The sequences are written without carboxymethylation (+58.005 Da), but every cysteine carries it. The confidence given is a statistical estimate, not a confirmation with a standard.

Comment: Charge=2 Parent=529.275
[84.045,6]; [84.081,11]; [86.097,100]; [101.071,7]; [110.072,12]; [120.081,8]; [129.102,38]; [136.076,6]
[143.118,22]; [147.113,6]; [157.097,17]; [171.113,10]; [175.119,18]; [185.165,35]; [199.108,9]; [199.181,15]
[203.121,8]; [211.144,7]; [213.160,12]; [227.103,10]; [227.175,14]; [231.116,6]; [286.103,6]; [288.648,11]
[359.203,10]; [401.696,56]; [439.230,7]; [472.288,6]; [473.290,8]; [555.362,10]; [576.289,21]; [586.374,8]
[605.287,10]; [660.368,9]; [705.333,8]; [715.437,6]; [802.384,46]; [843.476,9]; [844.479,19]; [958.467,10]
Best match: VGVPEHTYR
Confidence in the match: confident, 99%
Chemical formula: C47H72N14O14
Calculated monoisotopic mass: 1056.5352 Da
Share of listed intensity explained: 40%
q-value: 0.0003
Protein: Thy-1 membrane glycoprotein (THY1, A0A5F4WGV9)
Position in protein: 67-75
Species: Callithrix jacchus
Order not shown by the fragments: T7-Y8
Fragment assignments: [(84.045, "immonium E-H2O"), (110.072, "immonium H"), (129.102, "a2"), (136.076, "immonium Y"), (157.097, "b2"), (175.119, "y1"), (288.648, "y4++"), (401.696, "y6++"), (439.230, "y3"), (576.289, "y4"), (705.333, "y5"), (802.384, "y6"), (958.467, "y8")]

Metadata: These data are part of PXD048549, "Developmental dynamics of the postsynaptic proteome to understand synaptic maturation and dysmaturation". The study covers Callithrix jacchus and Mus musculus. The sample: health: normal; time: adult; extract: postsynaptic density fraction. Enzymatic digestion was performed using trypsin. The instrument in this experiment was Q Exactive HF-X; ions were fragmented by HCD.